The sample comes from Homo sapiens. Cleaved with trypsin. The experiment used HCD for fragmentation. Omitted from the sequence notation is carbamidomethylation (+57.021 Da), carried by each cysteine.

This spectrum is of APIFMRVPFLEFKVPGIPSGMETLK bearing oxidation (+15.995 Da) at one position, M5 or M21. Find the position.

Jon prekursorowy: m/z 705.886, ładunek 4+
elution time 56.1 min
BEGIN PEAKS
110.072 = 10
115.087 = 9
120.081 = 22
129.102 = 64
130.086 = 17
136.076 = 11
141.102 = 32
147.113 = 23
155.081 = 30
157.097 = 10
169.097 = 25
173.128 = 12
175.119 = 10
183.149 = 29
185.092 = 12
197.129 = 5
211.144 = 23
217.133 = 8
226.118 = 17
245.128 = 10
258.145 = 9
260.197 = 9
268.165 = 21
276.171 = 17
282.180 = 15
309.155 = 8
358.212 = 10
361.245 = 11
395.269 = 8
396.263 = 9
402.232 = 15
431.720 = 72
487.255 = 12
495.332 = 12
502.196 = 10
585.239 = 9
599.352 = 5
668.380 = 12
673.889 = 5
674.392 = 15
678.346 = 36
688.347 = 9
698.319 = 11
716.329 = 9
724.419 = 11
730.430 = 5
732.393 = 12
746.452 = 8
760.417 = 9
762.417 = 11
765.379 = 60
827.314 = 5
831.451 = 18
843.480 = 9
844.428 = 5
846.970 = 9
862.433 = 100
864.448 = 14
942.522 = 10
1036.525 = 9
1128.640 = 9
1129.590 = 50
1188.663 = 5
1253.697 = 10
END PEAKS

The ion evidence from y8++ at 431.720, y7 at 765.379 and y8 at 862.433 matches a modified M5 and not a modification on M21. The site is M5: APIFM(ox)RVPFLEFKVPGIPSGMETLK.

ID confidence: 99%
Labelled peaks: imm F at 120.081; y1-H2O at 129.102; y1-NH3 at 130.086; a2 at 141.102; y1 at 147.113; int. PG at 155.081; int. PS-CO at 157.097; b2 at 169.097; int. PI-CO at 183.149; int. PS at 185.092; int. VP at 197.129; int. PI at 211.144; int. PF-CO at 217.133; int. PF at 245.128; y2 at 260.197; int. PGI at 268.165; int. FK at 276.171; b3 at 282.180; int. PIF at 358.212; y3 at 361.245; y8++ at 431.720; int. PFLE at 487.255; int. PSGME at 502.196; y6 at 678.346; b6 at 732.393; int. PIFM(ox)RV at 760.417; int. PFLEFK at 762.417; y7 at 765.379; b7 at 831.451; y8-H2O at 844.428; y8 at 862.433; y11 at 1129.590; b10 at 1188.663; b11-CH4SO at 1253.697